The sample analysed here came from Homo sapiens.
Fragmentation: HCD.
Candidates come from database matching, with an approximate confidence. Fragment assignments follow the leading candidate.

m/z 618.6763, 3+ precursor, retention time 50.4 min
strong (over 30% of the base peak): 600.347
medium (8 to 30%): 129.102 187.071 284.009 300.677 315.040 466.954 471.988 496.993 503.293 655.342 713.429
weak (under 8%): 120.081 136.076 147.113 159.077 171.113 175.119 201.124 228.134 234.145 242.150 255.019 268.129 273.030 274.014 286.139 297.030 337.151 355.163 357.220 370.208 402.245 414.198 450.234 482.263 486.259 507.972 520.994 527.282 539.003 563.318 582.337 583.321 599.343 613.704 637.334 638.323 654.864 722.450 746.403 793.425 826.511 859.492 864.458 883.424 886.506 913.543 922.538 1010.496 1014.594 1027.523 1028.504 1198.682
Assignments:
175.119 y1 +R
402.245 y3 +LN
503.293 y4 +T
600.347 y5 +P
300.677 y5++
713.429 y6 +L
357.220 y6++
826.511 y7 +L
913.543 y8 +S
1014.594 y9 +T
1198.682 y11 +PS
187.071 b2 +GE
286.139 b3 +V
414.198 b4 +Q
527.282 b5 +L
655.342 b6 +Q
582.337 y5-H2O
583.321 y5-NH3
654.864 y12-H2O++
268.129 b3-H2O
637.334 b6-H2O
159.077 a2
201.124 int SL
228.134 int VQ
242.150 int QL
370.208 int QLQ
486.259 int PSTSL
599.343 int PSTSLL
Ranked matches:
1. GEVQLQPSTSLLPTLNR as its M+1 isotope (confidence 90%)
Modifications: none; Theoretical neutral mass: 1852.0054 Da; Cleavages seen: 13 of 16